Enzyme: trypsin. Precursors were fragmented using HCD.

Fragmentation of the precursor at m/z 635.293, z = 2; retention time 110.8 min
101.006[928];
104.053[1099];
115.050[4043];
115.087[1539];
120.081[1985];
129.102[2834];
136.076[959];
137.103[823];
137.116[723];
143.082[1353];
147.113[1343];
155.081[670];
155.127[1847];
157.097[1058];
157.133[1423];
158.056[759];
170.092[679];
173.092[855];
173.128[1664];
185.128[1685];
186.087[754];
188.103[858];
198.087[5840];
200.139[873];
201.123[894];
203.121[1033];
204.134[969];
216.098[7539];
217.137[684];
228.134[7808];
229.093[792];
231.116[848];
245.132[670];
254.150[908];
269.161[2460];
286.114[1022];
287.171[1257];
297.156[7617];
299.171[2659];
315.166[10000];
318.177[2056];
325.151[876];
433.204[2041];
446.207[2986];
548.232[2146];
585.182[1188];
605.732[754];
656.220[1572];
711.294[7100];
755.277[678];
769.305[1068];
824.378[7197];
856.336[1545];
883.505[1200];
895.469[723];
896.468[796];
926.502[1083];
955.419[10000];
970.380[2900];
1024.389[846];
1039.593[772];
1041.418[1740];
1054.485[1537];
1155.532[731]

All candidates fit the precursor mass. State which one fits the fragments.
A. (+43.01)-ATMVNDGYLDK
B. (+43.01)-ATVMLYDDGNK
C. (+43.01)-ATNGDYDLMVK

(+43.01)-ATVMLYDDGNK, listed as B.

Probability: 99%
Matched peaks: 104.053 = imm. M, 115.050 = b1, 129.102 = y1-H2O, 136.076 = imm. Y, 147.113 = y1, 173.128 = internal TV-CO, 188.103 = a2, 198.087 = b2-H2O, 201.123 = internal TV, 203.121 = internal VM-CO, 216.098 = b2, 217.137 = internal ML-CO, 231.116 = internal VM, 245.132 = internal ML, 287.171 = a3, 297.156 = b3-H2O, 315.166 = b3, 318.177 = y3, 433.204 = y4, 446.207 = b4, 548.232 = y5, 711.294 = y6, 824.378 = y7, 955.419 = y8, 1054.485 = y9, 1155.532 = y10